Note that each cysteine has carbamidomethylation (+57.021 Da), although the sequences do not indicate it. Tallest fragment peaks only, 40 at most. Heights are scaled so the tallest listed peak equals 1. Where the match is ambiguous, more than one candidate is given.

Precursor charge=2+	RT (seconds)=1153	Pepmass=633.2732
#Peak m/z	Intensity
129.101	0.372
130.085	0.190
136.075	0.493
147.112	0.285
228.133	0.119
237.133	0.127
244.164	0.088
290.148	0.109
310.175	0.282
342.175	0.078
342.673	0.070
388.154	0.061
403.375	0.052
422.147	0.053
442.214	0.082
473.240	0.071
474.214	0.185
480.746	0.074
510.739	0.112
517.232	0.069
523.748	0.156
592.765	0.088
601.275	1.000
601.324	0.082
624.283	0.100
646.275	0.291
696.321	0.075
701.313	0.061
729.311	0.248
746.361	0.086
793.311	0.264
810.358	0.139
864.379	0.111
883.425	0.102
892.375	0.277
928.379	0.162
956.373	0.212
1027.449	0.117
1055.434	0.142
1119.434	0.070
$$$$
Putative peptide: RDGTSEM[Oxidation]YYK (confidence 0.99)
PTMs: oxidation on M7
Chemical formula: C53H80N14O20S
Precursor mass error: -6.0 ppm
Explained intensity: 66%
Bonds covered: 5 of 9
Observed mass: 1264.532 Da
Stretches of unproven order: R1-S5
Ion assignments:
y1: 147.112
y2: 310.175
y3: 473.240
b5: 517.232
b6: 646.275
b7: 793.311
b8: 956.373
b9: 1119.434
y1-H2O: 129.101
y1-NH3: 130.085
b7-CH4SO: 729.311
b7-H2O(2+): 388.154
b8-CH4SO: 892.375
b9-CH4SO: 1055.434
a8: 928.379
parent-CH4SO(2+): 601.275
imm(Y): 136.075

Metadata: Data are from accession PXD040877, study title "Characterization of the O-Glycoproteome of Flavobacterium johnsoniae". The sample under study is from Flavobacterium johnsoniae UW101. Proteins were digested with trypsin. Instrument | Orbitrap Fusion Lumos.